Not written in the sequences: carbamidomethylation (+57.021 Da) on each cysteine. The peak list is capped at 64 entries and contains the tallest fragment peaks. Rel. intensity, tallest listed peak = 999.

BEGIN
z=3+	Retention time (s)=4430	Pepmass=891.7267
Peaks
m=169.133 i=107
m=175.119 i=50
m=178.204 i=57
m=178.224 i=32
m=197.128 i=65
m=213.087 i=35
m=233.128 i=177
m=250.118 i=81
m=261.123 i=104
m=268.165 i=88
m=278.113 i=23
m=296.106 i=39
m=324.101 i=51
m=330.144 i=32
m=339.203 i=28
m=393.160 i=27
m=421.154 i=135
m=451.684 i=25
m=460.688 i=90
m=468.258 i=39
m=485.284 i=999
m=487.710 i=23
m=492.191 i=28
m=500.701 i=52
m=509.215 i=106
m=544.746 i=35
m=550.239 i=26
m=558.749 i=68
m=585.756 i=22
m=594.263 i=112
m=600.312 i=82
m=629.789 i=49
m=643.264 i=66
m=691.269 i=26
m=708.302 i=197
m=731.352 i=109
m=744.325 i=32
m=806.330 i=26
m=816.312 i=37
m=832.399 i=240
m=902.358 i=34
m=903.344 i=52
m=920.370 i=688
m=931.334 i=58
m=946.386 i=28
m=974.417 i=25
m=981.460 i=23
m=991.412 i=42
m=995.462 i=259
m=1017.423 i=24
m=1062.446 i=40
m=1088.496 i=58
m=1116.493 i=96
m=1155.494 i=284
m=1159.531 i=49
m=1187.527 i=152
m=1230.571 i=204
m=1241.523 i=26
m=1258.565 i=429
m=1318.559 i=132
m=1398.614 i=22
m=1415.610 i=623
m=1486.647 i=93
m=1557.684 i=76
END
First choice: NYCRNPDPVAAPYCYTMDPNVR
Reliability: 0.99
Not ruled out: none
Elemental formula: C114H169N33O36S3 | Calculated mass: 2672.1570 Da | Share of listed intensity explained: 89% | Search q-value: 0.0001 | Observed mass: 2672.158 Da
Fragment annotation: 169.133: internal PV-CO | 175.119: y1 | 197.128: internal PV | 213.087: internal PD | 233.128: internal PY-CO | 250.118: a2 | 261.123: internal PY | 268.165: internal PVA | 278.113: b2 | 296.106: internal YC-CO | 324.101: internal YC | 339.203: internal PVAA | 421.154: internal PYC | 451.684: b7-H2O 2+ | 460.688: b7 2+ | 468.258: y4-NH3 | 485.284: y4 | 492.191: internal APYC | 500.701: b8-NH3 2+ | 509.215: b8 2+ | 550.239: b9-NH3 2+ | 558.749: b9 2+ | 585.756: b10-NH3 2+ | 594.263: b10 2+ | 600.312: y5 | 629.789: b11 2+ | 691.269: b5-NH3 | 731.352: y6 | 816.312: internal PYCYTM | 832.399: y7 | 902.358: b7-H2O | 903.344: b7-NH3 | 920.370: b7 | 995.462: y8 | 1017.423: b8 | 1088.496: a9 | 1116.493: b9 | 1155.494: y9 | 1159.531: a10 | 1187.527: b10 | 1230.571: a11 | 1258.565: b11 | 1318.559: y10 | 1415.610: y11 | 1486.647: y12 | 1557.684: y13

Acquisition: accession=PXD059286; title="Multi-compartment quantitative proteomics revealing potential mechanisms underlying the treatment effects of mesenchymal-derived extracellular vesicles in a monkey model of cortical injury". Organism(s): Macaca mulatta. Experimental condition: material: depleted plasma; health: cortical injury of primary motor cortex; time: 14 days after injury (before second infusion). Digestion of the proteins employed trypsin. The instrument in this experiment was Orbitrap Fusion Lumos; ions were fragmented by HCD.